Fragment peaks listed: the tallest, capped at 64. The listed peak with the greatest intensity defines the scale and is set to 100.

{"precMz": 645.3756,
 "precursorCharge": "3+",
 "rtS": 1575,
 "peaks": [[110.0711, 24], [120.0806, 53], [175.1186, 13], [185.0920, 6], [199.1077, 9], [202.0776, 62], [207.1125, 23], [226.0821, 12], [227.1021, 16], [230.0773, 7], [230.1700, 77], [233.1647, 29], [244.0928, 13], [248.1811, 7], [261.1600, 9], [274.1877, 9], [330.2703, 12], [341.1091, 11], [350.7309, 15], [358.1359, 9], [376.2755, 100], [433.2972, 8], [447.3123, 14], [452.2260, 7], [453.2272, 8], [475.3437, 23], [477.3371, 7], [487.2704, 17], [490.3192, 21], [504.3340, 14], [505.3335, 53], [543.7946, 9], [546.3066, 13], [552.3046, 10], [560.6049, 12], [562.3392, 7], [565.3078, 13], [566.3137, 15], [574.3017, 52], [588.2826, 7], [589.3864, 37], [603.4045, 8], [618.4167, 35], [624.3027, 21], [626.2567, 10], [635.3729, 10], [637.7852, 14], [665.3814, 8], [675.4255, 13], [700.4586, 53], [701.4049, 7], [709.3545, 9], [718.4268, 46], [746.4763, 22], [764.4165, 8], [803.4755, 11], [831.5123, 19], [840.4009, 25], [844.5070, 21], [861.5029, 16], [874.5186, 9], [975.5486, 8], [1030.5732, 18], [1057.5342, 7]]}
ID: K(+229.16)FIQDNQLENVK(+229.16)
ID confidence: confident, 98%
Modified residues: a TMT 6/10/11-plex tag on K1 and a TMT 6/10/11-plex tag on K12
Elemental formula: C81[13C]8H146N20[15N]2O25
Monoisotopic mass: 1933.1039 Da
Explained intensity: 43%
Bond coverage: 10 of 11
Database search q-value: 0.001
Interpreted peaks:
- 376.2755: y1
- 475.3437: y2
- 589.3864: y3
- 718.4268: y4
- 831.5123: y5
- 505.3335: b2
- 618.4167: b3
- 746.4763: b4
- 861.5029: b5
- 975.5486: b6
- 552.3046: b7 2+
- 701.4049: y4-NH3
- 543.7946: b7-NH3 2+
- 330.2703: a1
- 477.3371: a2
- 358.1359: internal QDN
- 120.0806: immonium F
- 230.1700: cleaved tag

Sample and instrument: The sample derives from Chryseobacterium sp. P567. The protease used was trypsin. MS/MS on Orbitrap Exploris 480, fragmentation by HCD.